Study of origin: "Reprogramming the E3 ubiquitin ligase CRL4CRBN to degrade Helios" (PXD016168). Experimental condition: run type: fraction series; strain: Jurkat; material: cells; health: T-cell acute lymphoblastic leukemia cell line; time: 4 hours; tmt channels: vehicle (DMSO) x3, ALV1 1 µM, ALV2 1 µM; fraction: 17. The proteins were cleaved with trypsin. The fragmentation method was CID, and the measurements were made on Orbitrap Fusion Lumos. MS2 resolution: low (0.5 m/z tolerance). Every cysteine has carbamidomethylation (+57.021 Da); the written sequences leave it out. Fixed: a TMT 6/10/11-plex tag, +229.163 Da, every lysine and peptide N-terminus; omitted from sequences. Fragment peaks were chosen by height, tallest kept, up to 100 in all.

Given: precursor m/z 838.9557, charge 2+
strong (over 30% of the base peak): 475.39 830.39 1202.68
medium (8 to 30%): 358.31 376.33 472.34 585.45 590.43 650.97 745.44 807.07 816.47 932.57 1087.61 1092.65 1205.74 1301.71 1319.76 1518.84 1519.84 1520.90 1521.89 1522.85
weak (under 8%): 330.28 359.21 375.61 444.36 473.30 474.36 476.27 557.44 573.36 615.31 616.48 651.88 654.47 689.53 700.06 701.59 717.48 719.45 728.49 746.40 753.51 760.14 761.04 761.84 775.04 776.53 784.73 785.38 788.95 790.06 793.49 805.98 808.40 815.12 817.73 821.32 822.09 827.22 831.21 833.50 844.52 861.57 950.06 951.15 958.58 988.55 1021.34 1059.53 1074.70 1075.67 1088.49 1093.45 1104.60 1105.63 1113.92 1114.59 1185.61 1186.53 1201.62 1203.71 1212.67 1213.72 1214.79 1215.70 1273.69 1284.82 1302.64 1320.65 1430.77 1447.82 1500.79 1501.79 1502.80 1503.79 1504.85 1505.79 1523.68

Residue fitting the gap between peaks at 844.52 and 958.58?
A difference of 114.06 is observed; it matches asparagine (N), residue mass 114.04.

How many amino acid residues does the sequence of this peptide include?
It contains 10 residues.

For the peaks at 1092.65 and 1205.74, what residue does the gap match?
They sit 113.09 apart, and that matches leucine or isoleucine (L/I) (residue mass 113.08).

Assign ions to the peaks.
y1 376.33; y2 475.39; y3 590.43; y4 719.45; y6 932.57; y7 1092.65; y8 1205.74; y9 1319.76; b1 358.31; b2 472.34; b3 585.45; b4 745.44; b5 844.52; b6 958.58; b7 1087.61; b8 1202.68; b9 1301.71; y5-NH3 816.47; y7-NH3 1075.67; b8-NH3 1185.61; a1 330.28; a2 444.36; a3 557.44; a4 717.48; precursor-H2O²⁺ 830.39; b1 13C 359.21; b2 13C 473.30; y2 13C 476.27; b4 13C 746.40; b7 13C 1088.49; y7 13C 1093.45; b8-NH3 13C 1186.53; b8 13C 1203.71; y9 13C 1320.65

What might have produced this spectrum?
QNLCVNEDVK
Match probability: 99%

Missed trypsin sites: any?
None present.

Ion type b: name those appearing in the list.
b1, b2, b3, b4, b5, b6, b7, b8 and b9.

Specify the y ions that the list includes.
y1, y2, y3, y4, y6, y7, y8 and y9.

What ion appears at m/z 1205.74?
At m/z 1205.74 the ion is y8, which denotes the last 8 residues (LCVNEDVK), charge 1+.